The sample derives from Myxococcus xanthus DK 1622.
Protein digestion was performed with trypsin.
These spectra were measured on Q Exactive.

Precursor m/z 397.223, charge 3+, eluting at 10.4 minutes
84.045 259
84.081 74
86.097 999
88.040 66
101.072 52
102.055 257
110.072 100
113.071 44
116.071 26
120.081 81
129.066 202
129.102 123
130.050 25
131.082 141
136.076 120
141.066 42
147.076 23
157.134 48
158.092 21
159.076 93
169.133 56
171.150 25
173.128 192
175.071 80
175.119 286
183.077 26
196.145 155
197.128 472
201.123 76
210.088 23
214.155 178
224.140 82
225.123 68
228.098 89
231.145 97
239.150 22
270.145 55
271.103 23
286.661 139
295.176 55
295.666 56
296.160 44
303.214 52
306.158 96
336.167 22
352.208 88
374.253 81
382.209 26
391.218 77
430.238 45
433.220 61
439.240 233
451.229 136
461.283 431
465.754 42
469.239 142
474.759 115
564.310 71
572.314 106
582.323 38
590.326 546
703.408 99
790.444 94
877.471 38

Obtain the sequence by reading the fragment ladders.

The precursor m/z of 397.223 at charge 3+ translates to a neutral mass of 1188.647 Da.

y series | from C-terminus | start H2O + H+ (19.018):
y1 175.119: +156.101 = R
y2 303.214: +128.095 = K
y3 374.253: +71.039 = A
y4 461.283: +87.030 = S
y5 590.326: +129.043 = E
y6 703.408: +113.082 = L/I
y7 790.444: +87.036 = S
y8 877.471: +87.027 = S
Between the last y ion and the whole peptide (MH+): 312.18 = possibly R + R

That gives [gap 312.18]SSLESAKR; these steps do not settle the rest. Each L may be isoleucine.

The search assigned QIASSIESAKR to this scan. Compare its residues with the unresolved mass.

QIA accounts for the 312.18 gap (calc. 312.180).
The peptide's calculated mass is 1188.646 Da.

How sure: almost certain, 99%
Peak annotations:
y1	175.119
y2	303.214
y3	374.253
y4	461.283
y4^2+	231.145
y5	590.326
y5^2+	295.666
y6	703.408
y6^2+	352.208
y7	790.444
y8	877.471
y8^2+	439.240
y9^2+	474.759
y1-NH3	158.092
y5-H2O	572.314
y5-H2O^2+	286.661
y8-H2O^2+	430.238
y9-H2O^2+	465.754
b2-H2O	224.140
b2-NH3	225.123
b3-H2O	295.176
b3-NH3	296.160
b4-H2O	382.209
b5-H2O	469.239
b6-H2O	582.323
a1	101.072
a2	214.155
p-H2O^3+	391.218
internal AS-CO	131.082
internal AS-H2O	141.066
internal SS-CO	147.076
internal AS	159.076
internal SI-CO	173.128
internal SS	175.071
internal SI	201.123
imm. E-H2O	84.045
imm. K-NH3	84.081
imm. L/I	86.097
imm. E	102.055